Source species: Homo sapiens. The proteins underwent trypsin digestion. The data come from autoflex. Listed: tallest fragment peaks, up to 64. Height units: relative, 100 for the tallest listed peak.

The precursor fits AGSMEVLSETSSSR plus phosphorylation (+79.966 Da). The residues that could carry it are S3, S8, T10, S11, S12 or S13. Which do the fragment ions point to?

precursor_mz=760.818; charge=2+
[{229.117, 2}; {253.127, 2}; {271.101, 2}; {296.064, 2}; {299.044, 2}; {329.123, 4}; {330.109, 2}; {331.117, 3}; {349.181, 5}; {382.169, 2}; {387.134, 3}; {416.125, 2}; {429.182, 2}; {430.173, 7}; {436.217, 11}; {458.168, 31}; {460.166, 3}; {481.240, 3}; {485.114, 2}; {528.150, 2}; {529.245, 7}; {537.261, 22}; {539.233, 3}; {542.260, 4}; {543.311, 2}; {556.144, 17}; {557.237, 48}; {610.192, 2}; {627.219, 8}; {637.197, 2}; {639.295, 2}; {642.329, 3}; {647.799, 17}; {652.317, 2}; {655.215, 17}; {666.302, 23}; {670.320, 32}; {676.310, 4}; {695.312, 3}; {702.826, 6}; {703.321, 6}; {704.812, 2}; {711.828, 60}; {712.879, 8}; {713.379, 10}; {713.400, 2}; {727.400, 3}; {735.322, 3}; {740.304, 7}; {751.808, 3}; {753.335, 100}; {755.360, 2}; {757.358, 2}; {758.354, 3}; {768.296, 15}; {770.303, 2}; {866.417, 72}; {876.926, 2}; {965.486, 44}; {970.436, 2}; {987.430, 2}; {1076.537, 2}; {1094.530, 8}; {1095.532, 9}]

It is S3, and not S8, that fits y7 at 753.335, y8 at 866.417 and y9 at 965.486. Agreement with y7 at 753.335, y8 at 866.417 and y9 at 965.486 is found for S3 but not for T10. y7 at 753.335, y8 at 866.417 and y9 at 965.486 can be matched with the modification on S3, but not with it on S11. The modification sits at S3, so the peptide is AGS[Phospho]MEVLSETSSSR.

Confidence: 99%
Fragment ions: y3 at 349.181; y4 at 436.217; y5 at 537.261; y6 at 666.302; y7 at 753.335; y8 at 866.417; y9 at 965.486; y10 at 1094.530; b3 at 296.064; b5 at 556.144; b6 at 655.215; b7 at 768.296; y7-H2O at 735.322; y12-H3PO4++ at 647.799; y13-H3PO4++ at 676.310; b4-H3PO4 at 329.123; b5-H3PO4 at 458.168; b6-H3PO4 at 557.237; b6-H2O at 637.197; b7-H3PO4 at 670.320; b8-H3PO4 at 757.358; a5 at 528.150; a6 at 627.219; a7 at 740.304; prec-H3PO4++ at 711.828; prec-H2O++ at 751.808; int EV at 229.117; int S[Phospho]M at 299.044; y10 M+1 at 1095.532